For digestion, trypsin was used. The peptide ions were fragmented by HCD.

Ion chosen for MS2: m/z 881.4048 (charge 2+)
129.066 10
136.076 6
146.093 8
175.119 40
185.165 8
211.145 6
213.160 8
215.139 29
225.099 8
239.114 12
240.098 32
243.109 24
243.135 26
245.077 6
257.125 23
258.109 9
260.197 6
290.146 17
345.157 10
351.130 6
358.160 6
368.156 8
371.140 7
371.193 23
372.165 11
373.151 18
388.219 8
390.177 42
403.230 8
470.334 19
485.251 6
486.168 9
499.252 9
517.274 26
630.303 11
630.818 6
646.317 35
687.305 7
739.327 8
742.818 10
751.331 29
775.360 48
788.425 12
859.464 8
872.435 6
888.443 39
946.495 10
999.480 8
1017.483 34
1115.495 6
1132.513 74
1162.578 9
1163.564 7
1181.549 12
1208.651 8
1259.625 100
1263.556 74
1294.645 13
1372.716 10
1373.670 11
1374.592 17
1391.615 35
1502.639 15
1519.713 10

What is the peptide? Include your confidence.
LEQQMDELEENIDR
Estimated confidence: 0.99

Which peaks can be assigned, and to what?
y1 at 175.12, y2 at 290.15, y3 at 403.23, y4 at 517.27, y5 at 646.32, y6 at 775.36, y7 at 888.44, y8 at 1017.48, y9 at 1132.51, y10 at 1263.56, y11 at 1391.62, b2 at 243.14, b3 at 371.19, b4 at 499.25, y8-18 at 999.48, y9-17 at 1115.50, y11-17 at 1374.59, y11-18^2 at 687.31, y12-17 at 1502.64, y12-18^2 at 751.33, a2 at 215.14, int EQ-18 at 240.10, int DE at 245.08, int QQ at 257.13, int EQ at 258.11, int DEL at 358.16
Looks chimeric with: QNFLPSESAGGVELSAR/2 at m/z 881.44, with b2 at 243.11, b3 at 390.18, y8 at 788.43, y9 at 859.46, y10 at 946.50, y12 at 1162.58, y13 at 1259.63, y14 at 1372.72